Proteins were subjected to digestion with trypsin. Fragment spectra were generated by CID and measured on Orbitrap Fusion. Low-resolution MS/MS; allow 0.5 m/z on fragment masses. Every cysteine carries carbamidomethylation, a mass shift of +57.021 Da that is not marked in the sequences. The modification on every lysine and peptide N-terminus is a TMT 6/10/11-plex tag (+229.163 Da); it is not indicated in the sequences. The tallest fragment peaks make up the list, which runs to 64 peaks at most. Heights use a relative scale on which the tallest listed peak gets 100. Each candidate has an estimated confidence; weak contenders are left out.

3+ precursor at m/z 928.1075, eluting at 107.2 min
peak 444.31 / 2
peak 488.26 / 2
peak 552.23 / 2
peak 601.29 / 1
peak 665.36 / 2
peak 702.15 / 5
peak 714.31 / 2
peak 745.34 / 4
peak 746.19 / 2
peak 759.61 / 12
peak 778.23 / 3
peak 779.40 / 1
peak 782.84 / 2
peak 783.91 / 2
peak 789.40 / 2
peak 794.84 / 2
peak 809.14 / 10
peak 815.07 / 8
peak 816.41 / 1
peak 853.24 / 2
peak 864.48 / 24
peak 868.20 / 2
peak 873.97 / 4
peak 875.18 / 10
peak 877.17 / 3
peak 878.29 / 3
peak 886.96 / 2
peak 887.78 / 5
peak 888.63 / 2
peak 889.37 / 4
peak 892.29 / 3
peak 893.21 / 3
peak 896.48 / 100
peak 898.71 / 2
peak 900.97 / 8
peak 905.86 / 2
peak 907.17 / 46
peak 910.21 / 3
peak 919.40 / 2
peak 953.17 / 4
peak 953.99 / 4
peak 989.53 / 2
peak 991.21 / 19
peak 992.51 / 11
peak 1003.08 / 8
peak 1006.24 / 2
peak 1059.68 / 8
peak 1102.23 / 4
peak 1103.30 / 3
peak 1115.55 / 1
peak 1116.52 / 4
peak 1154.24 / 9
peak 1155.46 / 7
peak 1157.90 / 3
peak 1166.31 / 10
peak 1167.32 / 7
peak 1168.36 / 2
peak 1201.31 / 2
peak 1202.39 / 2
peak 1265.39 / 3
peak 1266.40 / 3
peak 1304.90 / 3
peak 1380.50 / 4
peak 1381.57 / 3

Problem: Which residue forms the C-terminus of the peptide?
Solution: Arginine, written R.

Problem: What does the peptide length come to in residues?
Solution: The peptide has 21 residues.

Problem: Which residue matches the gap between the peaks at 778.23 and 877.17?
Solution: The gap comes to 98.94. The residue that fits is valine (V), residue mass 99.07.

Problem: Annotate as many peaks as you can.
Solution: {"y4": 552.23, "b11++": 759.61, "y6": 778.23, "y6 isotope": 779.40, "b12++": 809.14, "y13++": 815.07, "y7": 877.17, "y14++": 896.48, "b14++": 953.17, "b7": 991.21, "b15++": 1003.08, "b8": 1154.24, "y9": 1166.31, "y9 isotope": 1167.32, "y10": 1265.39, "y10 isotope": 1266.40, "b10": 1380.50, "b10 isotope": 1381.57}

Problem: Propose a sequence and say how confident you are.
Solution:
#1 AVQCTSDYPEHVCEVLLTM(+15.99)ER - confident, 99%

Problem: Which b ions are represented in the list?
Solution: b7, b8, b10, b11, b12, b14 and b15.

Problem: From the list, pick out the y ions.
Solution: y4, y6, y7, y9, y10, y13 and y14.